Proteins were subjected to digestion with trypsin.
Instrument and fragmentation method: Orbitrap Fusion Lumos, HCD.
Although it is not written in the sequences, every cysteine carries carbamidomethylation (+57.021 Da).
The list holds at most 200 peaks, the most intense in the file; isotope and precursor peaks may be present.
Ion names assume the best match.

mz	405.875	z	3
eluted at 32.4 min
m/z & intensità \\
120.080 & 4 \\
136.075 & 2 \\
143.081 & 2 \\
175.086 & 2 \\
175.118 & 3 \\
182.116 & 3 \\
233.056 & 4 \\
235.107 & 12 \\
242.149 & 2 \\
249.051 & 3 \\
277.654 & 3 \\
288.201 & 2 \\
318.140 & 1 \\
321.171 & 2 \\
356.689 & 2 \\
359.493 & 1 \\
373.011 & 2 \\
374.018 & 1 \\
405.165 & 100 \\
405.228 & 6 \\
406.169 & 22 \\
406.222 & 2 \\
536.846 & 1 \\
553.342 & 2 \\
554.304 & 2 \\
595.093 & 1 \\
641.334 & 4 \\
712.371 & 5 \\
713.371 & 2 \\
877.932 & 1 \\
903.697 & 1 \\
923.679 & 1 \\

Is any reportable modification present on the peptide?
No, there is none to report.

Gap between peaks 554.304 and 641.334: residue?
The peaks are 87.030 apart, matching serine (S) with residue mass 87.032.

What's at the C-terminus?
Arginine (R)

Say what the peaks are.
175.12: y1, 288.20: y2, 554.30: y4, 277.65: y4++, 641.33: y5, 321.17: y5++, 712.37: y6, 356.69: y6++, 235.11: a2, 143.08: AA internal, 242.15: AAV internal, 120.08: imm(F), 713.37: y6 iso1

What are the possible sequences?
DFAAVASHELR
Confidence in the match: 99%